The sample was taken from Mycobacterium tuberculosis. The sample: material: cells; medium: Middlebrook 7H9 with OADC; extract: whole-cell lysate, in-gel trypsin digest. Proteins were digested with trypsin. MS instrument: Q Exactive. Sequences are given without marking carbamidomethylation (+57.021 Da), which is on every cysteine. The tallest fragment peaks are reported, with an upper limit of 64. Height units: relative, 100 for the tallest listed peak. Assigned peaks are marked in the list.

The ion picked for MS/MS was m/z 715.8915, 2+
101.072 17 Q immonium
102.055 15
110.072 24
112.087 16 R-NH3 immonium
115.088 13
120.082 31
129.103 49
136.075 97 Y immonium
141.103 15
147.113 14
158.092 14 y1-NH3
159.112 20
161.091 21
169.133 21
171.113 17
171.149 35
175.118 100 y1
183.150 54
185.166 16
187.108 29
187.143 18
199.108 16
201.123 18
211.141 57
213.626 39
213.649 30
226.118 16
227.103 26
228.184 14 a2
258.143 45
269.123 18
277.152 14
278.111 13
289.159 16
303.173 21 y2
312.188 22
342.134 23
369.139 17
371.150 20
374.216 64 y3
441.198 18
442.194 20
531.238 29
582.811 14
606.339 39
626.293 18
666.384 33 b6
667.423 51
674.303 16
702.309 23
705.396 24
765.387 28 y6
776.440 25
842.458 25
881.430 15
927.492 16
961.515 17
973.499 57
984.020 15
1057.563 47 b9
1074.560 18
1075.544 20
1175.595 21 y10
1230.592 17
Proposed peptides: {"RVPVVDIYDAQR": 0.90}
Monoisotopic mass: 1429.7678 Da | Bond coverage: 5 of 11 | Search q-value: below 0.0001 | Source protein: ABC transporter ATP-binding/permease protein Rv1747 (Rv1747, O65934) | Taxon: Mycobacterium tuberculosis | Precursor neutral mass: 1429.768 Da | Order taken from the database: R1-V2, P3-D6, I7-D9